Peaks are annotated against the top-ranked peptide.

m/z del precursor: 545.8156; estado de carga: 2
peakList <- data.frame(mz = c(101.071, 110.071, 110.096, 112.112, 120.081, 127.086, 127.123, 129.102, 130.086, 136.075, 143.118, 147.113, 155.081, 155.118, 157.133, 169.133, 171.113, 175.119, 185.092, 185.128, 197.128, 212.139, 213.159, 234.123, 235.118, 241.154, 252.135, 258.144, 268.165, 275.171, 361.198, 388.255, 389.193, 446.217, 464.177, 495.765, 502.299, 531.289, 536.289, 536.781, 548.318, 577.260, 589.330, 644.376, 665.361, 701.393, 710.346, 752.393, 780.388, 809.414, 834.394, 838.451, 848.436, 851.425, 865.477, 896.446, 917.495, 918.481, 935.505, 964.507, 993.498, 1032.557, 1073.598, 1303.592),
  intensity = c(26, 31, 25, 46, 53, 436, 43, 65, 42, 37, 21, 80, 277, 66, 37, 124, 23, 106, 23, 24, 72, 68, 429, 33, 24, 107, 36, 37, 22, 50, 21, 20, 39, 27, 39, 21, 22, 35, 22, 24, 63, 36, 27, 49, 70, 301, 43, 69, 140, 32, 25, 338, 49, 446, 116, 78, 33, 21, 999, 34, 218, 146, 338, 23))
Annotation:
a1	127.123
imm Y	136.075
b1	155.118
y1	175.119
b4	502.299
y5	589.330
y6	752.393
y7	865.477
Call: [Delta:H(2)C(2)]-KALYEIATR
Assignment confidence: unlikely
Close rivals: LVTFQNAVAK [unlikely]
Measured neutral mass: 1089.617 Da

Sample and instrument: Organism(s): Nicotiana benthamiana. Experimental condition: material: leaf nuclear fractions and isolated Cajal bodies; extract: fluorescence-activated sorted nuclei and particles, crosslink reversed; method: label-free, Orbitrap Exploris 480, top20 HCD; pooled peak list. Digestion protease: trypsin. The peak lists were processed by MaxQuant, which moves fragments of known charge to their 1+ m/z.